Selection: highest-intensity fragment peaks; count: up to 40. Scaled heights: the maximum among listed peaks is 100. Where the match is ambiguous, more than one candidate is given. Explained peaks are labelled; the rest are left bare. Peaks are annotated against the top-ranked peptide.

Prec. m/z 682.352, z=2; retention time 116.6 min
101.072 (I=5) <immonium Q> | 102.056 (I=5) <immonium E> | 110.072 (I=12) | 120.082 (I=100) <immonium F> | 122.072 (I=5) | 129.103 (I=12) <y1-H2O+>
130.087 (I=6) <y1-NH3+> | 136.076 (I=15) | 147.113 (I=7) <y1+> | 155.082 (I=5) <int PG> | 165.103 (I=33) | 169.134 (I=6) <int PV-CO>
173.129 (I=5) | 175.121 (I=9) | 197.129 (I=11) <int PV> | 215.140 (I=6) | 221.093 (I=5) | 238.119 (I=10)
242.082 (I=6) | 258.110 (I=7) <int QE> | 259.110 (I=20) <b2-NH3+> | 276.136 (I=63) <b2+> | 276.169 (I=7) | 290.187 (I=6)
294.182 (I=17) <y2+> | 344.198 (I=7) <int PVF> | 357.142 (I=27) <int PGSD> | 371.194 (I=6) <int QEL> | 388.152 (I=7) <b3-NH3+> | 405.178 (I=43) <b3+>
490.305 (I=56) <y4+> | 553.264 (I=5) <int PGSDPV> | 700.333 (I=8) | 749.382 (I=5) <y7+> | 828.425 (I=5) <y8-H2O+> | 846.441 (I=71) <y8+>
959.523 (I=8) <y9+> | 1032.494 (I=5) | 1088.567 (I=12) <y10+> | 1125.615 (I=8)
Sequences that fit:
#1 FQELPGSDPVFK [very strong, 99%]
Intensity explained: 79%; Backbone bonds with an ion: 7 of 11; Residues the ladder does not order: F1-Q2, G6-D8, P9-V10

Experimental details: The biological source of the sample is Homo sapiens. Conditions of this sample: material: colon mucosa biopsy (sigmoid); clinical group: healthy control; method: nanoLC C18, Q Exactive Plus, positive DDA, label-free. MS2 fragmentation method: HCD.